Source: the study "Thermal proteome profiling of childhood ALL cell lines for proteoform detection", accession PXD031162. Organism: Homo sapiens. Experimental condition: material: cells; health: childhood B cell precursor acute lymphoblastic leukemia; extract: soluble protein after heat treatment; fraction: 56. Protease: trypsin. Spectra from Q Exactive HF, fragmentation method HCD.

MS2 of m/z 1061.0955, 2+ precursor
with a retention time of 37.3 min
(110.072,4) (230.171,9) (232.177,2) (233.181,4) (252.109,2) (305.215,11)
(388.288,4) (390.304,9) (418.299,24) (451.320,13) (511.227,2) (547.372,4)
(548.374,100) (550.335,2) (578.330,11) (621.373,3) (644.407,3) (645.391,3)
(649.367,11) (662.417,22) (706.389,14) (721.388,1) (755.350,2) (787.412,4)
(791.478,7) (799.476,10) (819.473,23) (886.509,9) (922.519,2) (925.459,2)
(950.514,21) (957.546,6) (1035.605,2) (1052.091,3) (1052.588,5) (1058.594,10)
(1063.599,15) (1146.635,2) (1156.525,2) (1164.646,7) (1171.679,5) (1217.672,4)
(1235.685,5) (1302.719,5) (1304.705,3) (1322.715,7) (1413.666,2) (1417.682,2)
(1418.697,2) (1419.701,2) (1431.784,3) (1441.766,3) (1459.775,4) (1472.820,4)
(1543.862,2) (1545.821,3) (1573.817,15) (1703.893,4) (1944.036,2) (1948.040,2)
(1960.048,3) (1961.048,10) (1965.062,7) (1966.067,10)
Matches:
#1 [TMTpro]-LC[Carbamidomethyl]AGIMITASHNPK[TMTpro] (confident)
PTMs: a TMTpro tag on the N-terminus, carbamidomethylation on C2 and a TMTpro tag on K14
Chemical formula: C80[13C]14H159N21[15N]4O25S2
Intensity explained: 85%
Cleavages seen: 13 of 13
Protein's organism: Homo sapiens
Precursor neutral mass: 2120.176 Da
Residues the ladder does not order: none
Identified fragments: 451.320 y1; 548.374 y2; 662.417 y3; 799.476 y4; 886.509 y5; 957.546 y6; 1058.594 y7; 1171.679 y8; 1302.719 y9; 1472.820 y11; 1543.862 y12; 1703.893 y13; 418.299 b1; 578.330 b2; 649.367 b3; 706.389 b4; 819.473 b5; 950.514 b6; 1063.599 b7; 1164.646 b8; 1235.685 b9; 1322.715 b10; 1459.775 b11; 1573.817 b12; 787.412 b12^2+; 644.407 y3-H2O; 645.391 y3-NH3; 1146.635 b8-H2O; 1217.672 b9-H2O; 1304.705 b10-H2O; 1441.766 b11-H2O; 721.388 b11-H2O^2+; 390.304 a1; 550.335 a2; 621.373 a3; 791.478 a5; 922.519 a6; 1035.605 a7; 1431.784 a11; 1545.821 a12; 1052.091 precursor-H2O^2+; 1052.588 precursor-NH3^2+; 252.109 HN internal; 110.072 Imm-H; 305.215 whole tag